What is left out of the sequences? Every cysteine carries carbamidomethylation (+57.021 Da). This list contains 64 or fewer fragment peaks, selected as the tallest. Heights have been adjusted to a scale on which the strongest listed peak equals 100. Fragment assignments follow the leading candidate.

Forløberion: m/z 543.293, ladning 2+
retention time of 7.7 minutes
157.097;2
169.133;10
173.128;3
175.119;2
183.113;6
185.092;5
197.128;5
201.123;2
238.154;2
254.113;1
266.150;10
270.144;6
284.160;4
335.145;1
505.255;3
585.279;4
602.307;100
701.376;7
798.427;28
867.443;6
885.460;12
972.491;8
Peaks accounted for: 157.097 is SP-CO internal; 169.133 is PV-CO internal; 173.128 is a2; 175.119 is y1; 183.113 is b2-H2O; 185.092 is SP internal; 197.128 is PV internal; 201.123 is b2; 266.150 is SPV-H2O internal; 270.144 is b3-H2O; 284.160 is SPV internal; 335.145 is y2; 505.255 is y4; 585.279 is y5-NH3; 602.307 is y5; 701.376 is y6; 798.427 is y7; 867.443 is y8-H2O; 885.460 is y8; 972.491 is y9
Leading candidate: LSSPVPAVCR
Estimated probability: 0.99
Not ruled out: nothing close
Modifications: only the fixed ones; Formula: C46H80N14O14S; Calculated mass: 1084.5699 Da; Cleavages seen: 8 of 9

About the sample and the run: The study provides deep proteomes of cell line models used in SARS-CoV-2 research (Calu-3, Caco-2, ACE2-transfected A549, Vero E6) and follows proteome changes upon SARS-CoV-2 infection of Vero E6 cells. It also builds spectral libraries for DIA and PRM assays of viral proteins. Experimental condition: material: cells. The protease used was trypsin. For these measurements the instrument was Orbitrap Fusion Lumos.